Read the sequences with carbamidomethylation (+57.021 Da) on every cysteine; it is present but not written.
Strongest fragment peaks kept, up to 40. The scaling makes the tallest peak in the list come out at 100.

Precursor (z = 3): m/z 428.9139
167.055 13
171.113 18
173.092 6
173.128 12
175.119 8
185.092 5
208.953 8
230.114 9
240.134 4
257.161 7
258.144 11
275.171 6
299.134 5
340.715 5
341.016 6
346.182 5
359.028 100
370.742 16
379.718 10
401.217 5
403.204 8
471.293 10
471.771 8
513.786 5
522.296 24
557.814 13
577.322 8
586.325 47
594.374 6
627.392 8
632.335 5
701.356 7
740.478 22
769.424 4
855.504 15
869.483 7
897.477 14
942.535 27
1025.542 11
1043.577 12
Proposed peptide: IGATSDLRPVQK [confident]
Molecular formula: C55H97N17O18
Mass error: +0.1 ppm
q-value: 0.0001
Neutral mass: 1283.720 Da
Fragment annotation:
b2 171.113
internal AT 173.092
internal GAT 230.114
y2-H2O 257.161
y2-NH3 258.144
y2 275.171
y6²⁺ 370.742
y4 471.293
y8²⁺ 471.771
y9-NH3²⁺ 513.786
y9²⁺ 522.296
y10²⁺ 557.814
y11-H2O²⁺ 577.322
y11²⁺ 586.325
y5 627.392
y6 740.478
y7 855.504
y8 942.535
y9 1043.577

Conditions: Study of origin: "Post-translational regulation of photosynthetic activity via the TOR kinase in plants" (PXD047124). The specimen is from Nicotiana benthamiana. Peptides were produced with trypsin as the protease. The fragmentation method was HCD, and the measurements were made on Q Exactive.